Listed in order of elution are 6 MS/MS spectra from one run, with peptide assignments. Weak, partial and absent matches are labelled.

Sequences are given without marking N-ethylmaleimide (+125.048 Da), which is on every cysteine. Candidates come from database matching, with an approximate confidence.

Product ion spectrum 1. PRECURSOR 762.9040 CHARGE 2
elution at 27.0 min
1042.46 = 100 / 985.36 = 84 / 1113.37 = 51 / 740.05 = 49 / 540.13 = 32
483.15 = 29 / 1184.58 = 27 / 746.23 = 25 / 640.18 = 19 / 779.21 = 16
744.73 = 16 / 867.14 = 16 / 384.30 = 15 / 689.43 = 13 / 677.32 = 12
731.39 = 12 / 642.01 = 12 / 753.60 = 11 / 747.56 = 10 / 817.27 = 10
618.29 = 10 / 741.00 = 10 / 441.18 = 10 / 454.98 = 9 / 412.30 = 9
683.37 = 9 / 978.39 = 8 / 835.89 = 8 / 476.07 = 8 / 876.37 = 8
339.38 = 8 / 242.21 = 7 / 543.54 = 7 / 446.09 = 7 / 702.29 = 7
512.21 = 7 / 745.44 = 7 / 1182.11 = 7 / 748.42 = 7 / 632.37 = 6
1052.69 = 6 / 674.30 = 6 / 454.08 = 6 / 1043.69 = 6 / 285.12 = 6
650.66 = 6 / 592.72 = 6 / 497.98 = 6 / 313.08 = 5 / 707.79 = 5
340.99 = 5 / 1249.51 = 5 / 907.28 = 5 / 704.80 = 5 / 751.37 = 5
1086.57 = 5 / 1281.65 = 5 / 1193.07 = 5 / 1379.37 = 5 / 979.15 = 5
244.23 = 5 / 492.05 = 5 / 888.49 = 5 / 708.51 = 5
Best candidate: AVAVAAGPAAGAAAAEEK
Posterior probability: 99%
Alternatives: none close
PTMs: none | Elemental formula: C65H109N19O23
What each peak is:
mz,ion
242.21,b3
313.08,a4
340.99,b4
384.30,a5
412.30,b5
454.98,a6
476.07,y4
483.15,b6
512.21,a7
540.13,b7
592.72,y14++
618.29,y6
689.43,y7
746.23,y8
751.37,a10
753.60,precursor-H2O++
779.21,b10
817.27,y9
888.49,y10
907.28,b12
978.39,b13
985.36,y11
1042.46,y12
1113.37,y13
1184.58,y14
1249.51,b16

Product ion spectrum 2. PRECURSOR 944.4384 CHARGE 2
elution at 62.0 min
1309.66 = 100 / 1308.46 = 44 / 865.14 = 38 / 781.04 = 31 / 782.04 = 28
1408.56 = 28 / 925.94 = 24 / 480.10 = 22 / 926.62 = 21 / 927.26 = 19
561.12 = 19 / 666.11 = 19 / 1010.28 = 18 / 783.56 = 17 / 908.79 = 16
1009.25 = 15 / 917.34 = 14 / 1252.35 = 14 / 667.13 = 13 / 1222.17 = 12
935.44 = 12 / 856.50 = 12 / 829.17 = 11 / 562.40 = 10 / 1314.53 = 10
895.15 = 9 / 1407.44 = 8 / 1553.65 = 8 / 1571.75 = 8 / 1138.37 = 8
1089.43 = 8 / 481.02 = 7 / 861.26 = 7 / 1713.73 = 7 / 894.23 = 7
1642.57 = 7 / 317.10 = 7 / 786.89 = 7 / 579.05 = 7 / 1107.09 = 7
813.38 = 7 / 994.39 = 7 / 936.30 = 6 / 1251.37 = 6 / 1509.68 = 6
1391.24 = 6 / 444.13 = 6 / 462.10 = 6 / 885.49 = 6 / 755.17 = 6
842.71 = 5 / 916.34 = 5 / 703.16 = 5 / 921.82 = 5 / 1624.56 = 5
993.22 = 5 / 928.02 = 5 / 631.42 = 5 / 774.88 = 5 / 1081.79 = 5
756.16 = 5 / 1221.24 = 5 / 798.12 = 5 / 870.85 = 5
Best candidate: ASYGTVGNQ(deam)DIDWYAAR
Posterior probability: 50%
Alternatives: ASYGTVGN(deam)QDIDWYAAR (25%); ASYGTVGNQDIDWYAAR at M+1 (15%)
Either deamidation, or the instrument picked a heavier isotope.
What each peak is under the best match:
mz,ion
317.10,y3
480.10,y4 or b5
561.12,b6-H2O
579.05,b6
666.11,y5
755.17,y13++
781.04,y6
783.56,y14++
856.50,y15-H2O++
861.26,b9-H2O
865.14,y15++
894.23,y7
908.79,y16++
935.44,precursor-H2O++
994.39,b10
1009.25,y8
1089.43,b11-H2O
1138.37,y9
1222.17,b12
1252.35,y10
1309.66,y11
1408.56,y12 or b13
1509.68,y13
1553.65,b14-H2O
1624.56,b15-H2O
1642.57,b15
1713.73,b16

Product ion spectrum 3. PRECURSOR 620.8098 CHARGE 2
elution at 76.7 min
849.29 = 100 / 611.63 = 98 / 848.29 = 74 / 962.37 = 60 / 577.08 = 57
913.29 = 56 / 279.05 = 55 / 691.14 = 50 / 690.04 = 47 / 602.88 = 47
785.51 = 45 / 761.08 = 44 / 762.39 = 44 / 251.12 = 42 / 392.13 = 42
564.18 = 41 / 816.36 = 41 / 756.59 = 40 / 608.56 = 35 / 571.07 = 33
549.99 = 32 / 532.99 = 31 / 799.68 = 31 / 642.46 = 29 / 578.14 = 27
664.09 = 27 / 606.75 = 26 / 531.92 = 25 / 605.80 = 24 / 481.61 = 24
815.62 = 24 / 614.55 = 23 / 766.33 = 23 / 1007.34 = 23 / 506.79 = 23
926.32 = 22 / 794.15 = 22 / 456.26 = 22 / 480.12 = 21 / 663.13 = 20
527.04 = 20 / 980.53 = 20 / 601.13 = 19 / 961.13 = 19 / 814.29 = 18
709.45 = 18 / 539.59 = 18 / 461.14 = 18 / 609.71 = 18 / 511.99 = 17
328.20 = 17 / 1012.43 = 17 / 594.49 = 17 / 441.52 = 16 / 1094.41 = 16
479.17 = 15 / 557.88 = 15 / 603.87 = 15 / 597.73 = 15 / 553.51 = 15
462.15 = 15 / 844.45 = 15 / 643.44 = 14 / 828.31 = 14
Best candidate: DYLSAIDDISK at M+1
Posterior probability: 99%
Alternatives: none close
PTMs: none | Elemental formula: C54H86N12O21
What each peak is:
mz,ion
251.12,a2
279.05,b2
392.13,b3
461.14,b4-H2O
479.17,b4
531.92,b5-H2O
549.99,b5
577.08,y5
578.14,y5 isotope
663.13,b6
690.04,y6
761.08,y7
848.29,y8

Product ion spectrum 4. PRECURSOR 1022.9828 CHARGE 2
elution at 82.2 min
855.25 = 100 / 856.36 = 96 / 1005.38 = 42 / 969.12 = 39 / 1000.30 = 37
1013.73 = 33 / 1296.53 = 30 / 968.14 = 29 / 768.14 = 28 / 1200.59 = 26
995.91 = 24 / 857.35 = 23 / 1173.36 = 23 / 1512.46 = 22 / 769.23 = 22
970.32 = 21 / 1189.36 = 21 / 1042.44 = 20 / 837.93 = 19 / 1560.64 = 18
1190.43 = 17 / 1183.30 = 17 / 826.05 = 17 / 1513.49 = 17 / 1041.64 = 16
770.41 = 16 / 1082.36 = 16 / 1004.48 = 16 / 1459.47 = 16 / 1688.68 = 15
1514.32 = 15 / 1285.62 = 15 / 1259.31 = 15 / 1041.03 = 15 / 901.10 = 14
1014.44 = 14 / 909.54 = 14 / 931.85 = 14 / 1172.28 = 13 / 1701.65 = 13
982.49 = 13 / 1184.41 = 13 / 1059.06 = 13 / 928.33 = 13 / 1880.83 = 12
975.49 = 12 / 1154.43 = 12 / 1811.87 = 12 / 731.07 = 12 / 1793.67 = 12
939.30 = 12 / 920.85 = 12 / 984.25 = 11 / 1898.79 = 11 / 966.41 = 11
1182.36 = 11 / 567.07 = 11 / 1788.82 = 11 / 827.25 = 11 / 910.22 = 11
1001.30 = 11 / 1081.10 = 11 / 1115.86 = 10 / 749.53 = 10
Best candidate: QGASGMCTTLISSN(deam)GYLSK at M+1
Posterior probability: 35%
Alternatives: QGASGMCTTLISSNGYLSK at M+2 (25%)
Either deamidation, or the instrument picked a heavier isotope.
What each peak is under the best match:
mz,ion
567.07,y5
969.12,y9
1013.73,precursor-H2O++
1082.36,y10
1183.30,y11
1184.41,y11 isotope
1459.47,b14-H2O
1512.46,y13
1513.49,y13 isotope
1793.67,b17-NH3

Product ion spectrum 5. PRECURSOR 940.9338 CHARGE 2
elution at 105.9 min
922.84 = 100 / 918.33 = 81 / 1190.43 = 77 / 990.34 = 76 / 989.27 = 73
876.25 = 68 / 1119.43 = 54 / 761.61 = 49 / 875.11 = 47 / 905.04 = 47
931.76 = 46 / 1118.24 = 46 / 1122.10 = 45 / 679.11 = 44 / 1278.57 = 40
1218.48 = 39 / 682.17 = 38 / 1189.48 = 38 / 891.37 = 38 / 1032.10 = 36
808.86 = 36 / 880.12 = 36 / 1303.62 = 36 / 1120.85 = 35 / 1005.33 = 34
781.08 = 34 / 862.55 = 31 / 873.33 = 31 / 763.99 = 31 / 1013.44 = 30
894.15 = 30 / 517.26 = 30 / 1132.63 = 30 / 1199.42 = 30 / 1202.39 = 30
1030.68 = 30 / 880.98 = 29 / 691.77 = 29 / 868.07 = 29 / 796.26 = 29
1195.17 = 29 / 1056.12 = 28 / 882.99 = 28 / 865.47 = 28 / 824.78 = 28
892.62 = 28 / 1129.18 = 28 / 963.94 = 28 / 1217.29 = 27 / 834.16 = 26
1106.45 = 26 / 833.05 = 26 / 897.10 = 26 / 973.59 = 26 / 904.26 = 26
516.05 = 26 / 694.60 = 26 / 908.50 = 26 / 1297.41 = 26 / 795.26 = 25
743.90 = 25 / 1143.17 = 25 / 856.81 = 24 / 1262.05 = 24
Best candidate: DMTETLAENPVYCLR at M+1
Posterior probability: 98%
Alternatives: none close
PTMs: only the fixed ones | Elemental formula: C80H126N20O28S2
What each peak is:
mz,ion
516.05,y3
679.11,y4
875.11,y6
882.99,y14++
891.37,b8
989.27,y7
1005.33,b9
1118.24,y8
1189.48,y9

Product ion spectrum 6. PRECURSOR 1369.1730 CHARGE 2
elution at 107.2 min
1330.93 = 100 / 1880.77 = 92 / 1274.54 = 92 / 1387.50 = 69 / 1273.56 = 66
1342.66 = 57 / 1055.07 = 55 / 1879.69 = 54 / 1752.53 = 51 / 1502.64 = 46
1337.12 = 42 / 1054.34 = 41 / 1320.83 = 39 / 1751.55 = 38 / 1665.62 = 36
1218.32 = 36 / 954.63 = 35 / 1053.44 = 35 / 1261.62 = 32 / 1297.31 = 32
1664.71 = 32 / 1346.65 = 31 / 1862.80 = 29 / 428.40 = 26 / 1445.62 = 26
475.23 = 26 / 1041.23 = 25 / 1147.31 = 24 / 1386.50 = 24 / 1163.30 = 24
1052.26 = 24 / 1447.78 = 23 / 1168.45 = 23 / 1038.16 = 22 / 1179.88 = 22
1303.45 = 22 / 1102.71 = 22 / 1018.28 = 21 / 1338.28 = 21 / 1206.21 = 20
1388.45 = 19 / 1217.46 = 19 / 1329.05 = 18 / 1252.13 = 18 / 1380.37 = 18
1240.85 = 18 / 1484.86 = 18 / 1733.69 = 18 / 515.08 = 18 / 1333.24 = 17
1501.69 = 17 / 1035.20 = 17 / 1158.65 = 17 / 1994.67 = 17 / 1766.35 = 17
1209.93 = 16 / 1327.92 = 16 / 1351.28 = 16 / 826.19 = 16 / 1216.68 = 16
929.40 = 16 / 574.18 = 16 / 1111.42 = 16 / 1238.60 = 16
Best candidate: SQWIIGGDGASYDIGYGGLDHVIASGK at M+1
Posterior probability: 99%
Alternatives: none close
PTMs: none | Elemental formula: C122H182N32O40
What each peak is:
mz,ion
475.23,y5
515.08,b4
574.18,y6
826.19,y8
1053.44,y11
1054.34,b11-H2O
1055.07,y22++
1111.42,y23++
1168.45,y24++
1216.68,y12
1217.46,b12-H2O
1252.13,y25-H2O++
1261.62,y25++
1273.56,y13
1386.50,y14
1445.62,b14-H2O
1501.69,y15
1502.64,b15-H2O
1664.71,y16
1665.62,b16-H2O
1733.69,y17-H2O
1751.55,y17
1862.80,y19-NH3
1879.69,y19

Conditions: For digestion, trypsin was used. Peptides were fragmented with CID and the spectra were recorded on Orbitrap Fusion Lumos. MS2 resolution: low (0.5 m/z tolerance).